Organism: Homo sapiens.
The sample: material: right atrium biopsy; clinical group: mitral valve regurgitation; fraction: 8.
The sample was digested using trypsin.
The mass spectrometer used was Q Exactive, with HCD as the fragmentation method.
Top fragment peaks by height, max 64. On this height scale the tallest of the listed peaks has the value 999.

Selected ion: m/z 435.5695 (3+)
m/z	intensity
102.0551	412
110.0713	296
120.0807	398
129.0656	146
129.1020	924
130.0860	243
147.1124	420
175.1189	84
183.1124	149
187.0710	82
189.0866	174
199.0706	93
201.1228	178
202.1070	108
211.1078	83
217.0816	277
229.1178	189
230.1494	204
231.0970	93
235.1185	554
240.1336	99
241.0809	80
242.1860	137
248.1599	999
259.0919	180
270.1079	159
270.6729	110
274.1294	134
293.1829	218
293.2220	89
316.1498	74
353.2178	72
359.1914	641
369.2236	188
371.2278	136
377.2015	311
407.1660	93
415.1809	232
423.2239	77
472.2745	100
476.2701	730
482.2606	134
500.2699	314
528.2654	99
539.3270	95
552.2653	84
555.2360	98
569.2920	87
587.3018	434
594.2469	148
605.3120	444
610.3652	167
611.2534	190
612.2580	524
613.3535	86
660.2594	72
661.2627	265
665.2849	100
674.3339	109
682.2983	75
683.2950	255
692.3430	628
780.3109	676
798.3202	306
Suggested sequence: LKEELSEVETK (very high, 99%)
Calculated mass: 1303.6871 Da; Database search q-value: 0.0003; Protein match: Early endosome antigen 1 (EEA1, Q15075); Precursor neutral mass: 1303.687 Da; Residues whose order the peaks leave open: L1-K2
Annotated peaks: 147.1124 = y1, 248.1599 = y2, 377.2015 = y3, 476.2701 = y4, 605.3120 = y5, 692.3430 = y6, 242.1860 = b2, 371.2278 = b3, 500.2699 = b4, 613.3535 = b5, 129.1020 = y1-H2O, 130.0860 = y1-NH3, 230.1494 = y2-H2O, 359.1914 = y3-H2O, 587.3018 = y5-H2O, 674.3339 = y6-H2O, 353.2178 = b3-H2O, 482.2606 = b4-H2O, 472.2745 = a4, 316.1498 = int SEV, 102.0551 = Imm-E